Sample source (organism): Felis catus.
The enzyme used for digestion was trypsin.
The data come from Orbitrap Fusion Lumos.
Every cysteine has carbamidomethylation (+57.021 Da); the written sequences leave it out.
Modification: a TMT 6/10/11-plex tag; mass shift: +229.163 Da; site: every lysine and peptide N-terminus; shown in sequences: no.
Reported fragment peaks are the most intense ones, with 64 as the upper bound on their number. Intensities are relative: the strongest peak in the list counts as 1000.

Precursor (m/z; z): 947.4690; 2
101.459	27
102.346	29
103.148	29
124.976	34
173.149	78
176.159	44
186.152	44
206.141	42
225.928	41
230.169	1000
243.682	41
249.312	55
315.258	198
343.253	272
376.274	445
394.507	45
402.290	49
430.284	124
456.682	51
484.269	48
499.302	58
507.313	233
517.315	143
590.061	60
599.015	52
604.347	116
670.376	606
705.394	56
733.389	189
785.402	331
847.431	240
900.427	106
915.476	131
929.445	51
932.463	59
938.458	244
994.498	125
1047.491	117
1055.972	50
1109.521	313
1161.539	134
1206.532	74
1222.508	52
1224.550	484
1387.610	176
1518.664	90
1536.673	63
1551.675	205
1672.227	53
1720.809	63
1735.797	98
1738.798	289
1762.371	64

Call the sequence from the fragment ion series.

Taking the precursor at m/z 947.4690 with its charge of 2+, we get a neutral mass of 1892.923 Da.

We read the y series from the C-terminus, starting from water plus a proton (19.018):
y1 376.274: +357.256 = K(+229.16)
y2 507.313: +131.039 = M
y3 670.376: +163.063 = Y
y4 785.402: +115.026 = D
y5 900.427: +115.025 = D
y6 1047.491: +147.064 = F
y7 1161.539: +114.048 = N
y(n) 1551.675: +390.136 = a stretch that the mass alone does not identify
From the last y ion up to MH+: 342.26 = L/I with the terminal +229.16

Start at 1.007 (a proton) and follow the b series from the N-terminus:
b1 343.253: +342.246 = L/I with the terminal +229.16
b2 430.284: +87.031 = S
b3 517.315: +87.031 = S
b4 604.347: +87.032 = S
b5 733.389: +129.042 = E
b6 847.431: +114.042 = N
b7 994.498: +147.067 = F
b8 1109.521: +115.023 = D
b9 1224.550: +115.029 = D
b10 1387.610: +163.060 = Y
b11 1518.664: +131.054 = M
Gap from the last b ion to MH+ - H2O: 357.26 = K(+229.16)

The peptide comes out as LSSSENFDDYMK, calculated mass 1892.923 Da. Caveat: nothing in these steps tells L from I.

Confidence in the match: 0.99
Ion assignments:
mz,ion
376.274,y1
507.313,y2
670.376,y3
785.402,y4
900.427,y5
1047.491,y6
1161.539,y7
1551.675,y11
343.253,b1
430.284,b2
517.315,b3
604.347,b4
733.389,b5
847.431,b6
994.498,b7
1109.521,b8
1224.550,b9
1387.610,b10
1518.664,b11
499.302,b3-H2O
1206.532,b9-H2O
315.258,a1
402.290,a2
705.394,a5
938.458,p-H2O^2+
230.169,whole tag